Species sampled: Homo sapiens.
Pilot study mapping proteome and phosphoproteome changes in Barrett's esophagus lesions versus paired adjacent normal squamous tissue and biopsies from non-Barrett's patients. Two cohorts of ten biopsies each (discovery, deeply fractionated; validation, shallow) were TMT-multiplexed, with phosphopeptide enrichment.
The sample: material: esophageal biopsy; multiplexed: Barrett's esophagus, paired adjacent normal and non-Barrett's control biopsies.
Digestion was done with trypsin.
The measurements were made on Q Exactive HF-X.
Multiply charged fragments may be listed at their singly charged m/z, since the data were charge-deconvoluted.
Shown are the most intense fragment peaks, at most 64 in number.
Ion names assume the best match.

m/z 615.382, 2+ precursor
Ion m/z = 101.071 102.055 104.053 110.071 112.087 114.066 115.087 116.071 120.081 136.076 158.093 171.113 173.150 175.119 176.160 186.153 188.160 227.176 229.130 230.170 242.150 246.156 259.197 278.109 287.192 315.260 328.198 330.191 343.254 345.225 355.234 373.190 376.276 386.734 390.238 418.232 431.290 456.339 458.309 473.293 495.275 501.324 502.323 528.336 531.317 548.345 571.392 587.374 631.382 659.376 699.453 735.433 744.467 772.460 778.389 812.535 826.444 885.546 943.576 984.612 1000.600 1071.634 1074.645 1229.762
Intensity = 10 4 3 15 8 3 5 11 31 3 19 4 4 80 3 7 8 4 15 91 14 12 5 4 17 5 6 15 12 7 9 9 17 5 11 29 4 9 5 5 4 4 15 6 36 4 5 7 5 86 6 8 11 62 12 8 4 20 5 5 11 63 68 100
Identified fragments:
175.119 y1 +R
246.156 y2 +A
345.225 y3 +V
458.309 y4 +I
571.392 y5 +L
699.453 y6 +Q
812.535 y7 +I
943.576 y8 +M
287.192 b1 +[TMT6plex]-G
418.232 b2 +M
531.317 b3 +I
659.376 b4 +Q
772.460 b5 +L
885.546 b6 +I
984.612 b7 +V
158.093 y1-NH3
229.130 y2-NH3
328.198 y3-NH3
259.197 a1
390.238 a2
631.382 a4
744.467 a5
1229.762 p
171.113 internal VA
227.176 internal LI
242.150 internal IQ
355.234 internal IQL
373.190 internal MIQ
101.071 imm Q
104.053 imm M
112.087 imm R-NH3
230.170 whole tag
Assignment: [TMT6plex]-GMIQLIVAR, probability 99%
Modifications: a TMT 6/10/11-plex tag on the N-terminus
Share of listed intensity explained: 65%
Organism: Homo sapiens
Precursor neutral mass: 1228.749 Da